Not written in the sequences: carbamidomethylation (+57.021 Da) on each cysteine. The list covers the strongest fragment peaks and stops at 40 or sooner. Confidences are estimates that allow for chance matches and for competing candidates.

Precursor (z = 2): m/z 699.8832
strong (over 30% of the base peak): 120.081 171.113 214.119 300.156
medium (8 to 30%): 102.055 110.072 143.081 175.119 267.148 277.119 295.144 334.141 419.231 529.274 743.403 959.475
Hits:
1. AAALLSELTAGEPR - 0.90
Molecular formula: C60H103N17O21 | Backbone bonds with an ion: 6 of 13 | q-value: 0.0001
Annotation:
- 102.055: immonium E
- 143.081: b(2)
- 175.119: y(1)
- 214.119: b(3)
- 529.274: y(5)
- 743.403: y(7)
- 959.475: y(9)

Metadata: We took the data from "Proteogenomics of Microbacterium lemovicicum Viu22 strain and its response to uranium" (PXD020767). Sample species: Microbacterium sp. LEw-1055. Conditions of this sample: strain: Viu22. Protease: trypsin. Instrument of acquisition: Q Exactive HF.